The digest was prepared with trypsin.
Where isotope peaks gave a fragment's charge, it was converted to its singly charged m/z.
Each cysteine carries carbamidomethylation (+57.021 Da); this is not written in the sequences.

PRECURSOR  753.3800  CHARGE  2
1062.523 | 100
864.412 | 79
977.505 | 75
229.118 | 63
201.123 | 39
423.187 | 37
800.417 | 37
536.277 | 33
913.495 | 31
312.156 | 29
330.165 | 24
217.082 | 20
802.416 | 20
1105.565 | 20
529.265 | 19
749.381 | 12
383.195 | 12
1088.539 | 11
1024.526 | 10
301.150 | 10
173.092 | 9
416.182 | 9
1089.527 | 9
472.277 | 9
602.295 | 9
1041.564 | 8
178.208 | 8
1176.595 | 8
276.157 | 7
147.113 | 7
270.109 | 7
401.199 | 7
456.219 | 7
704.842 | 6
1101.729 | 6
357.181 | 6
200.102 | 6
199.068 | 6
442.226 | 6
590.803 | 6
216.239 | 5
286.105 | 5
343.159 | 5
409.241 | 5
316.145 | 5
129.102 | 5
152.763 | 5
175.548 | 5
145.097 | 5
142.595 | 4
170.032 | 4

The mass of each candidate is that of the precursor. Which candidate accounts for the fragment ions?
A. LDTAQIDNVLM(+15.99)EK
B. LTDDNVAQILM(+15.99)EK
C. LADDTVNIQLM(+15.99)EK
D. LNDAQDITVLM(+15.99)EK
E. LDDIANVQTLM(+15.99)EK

Best fit: A
Totals of matched b and y ions: 13 for A, 6 for B, 4 for C, 5 for D and 6 for E.

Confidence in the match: confident
Assigned peaks: 129.102 is y1-H2O, 145.097 is TA-CO internal, 147.113 is y1, 173.092 is TA internal, 200.102 is AQ internal, 201.123 is a2, 217.082 is DT internal, 229.118 is b2, 276.157 is y2, 301.150 is TAQ internal, 312.156 is b3-H2O, 330.165 is b3, 343.159 is IDN internal, 383.195 is b4-H2O, 401.199 is b4, 423.187 is y3, 442.226 is IDNV internal, 472.277 is y4-CH4SO, 529.265 is b5, 536.277 is y4, 749.381 is y6, 800.417 is y7-CH4SO, 864.412 is y7, 913.495 is y8-CH4SO, 977.505 is y8, 1041.564 is y9-CH4SO, 1088.539 is y9-NH3, 1105.565 is y9, 1176.595 is y10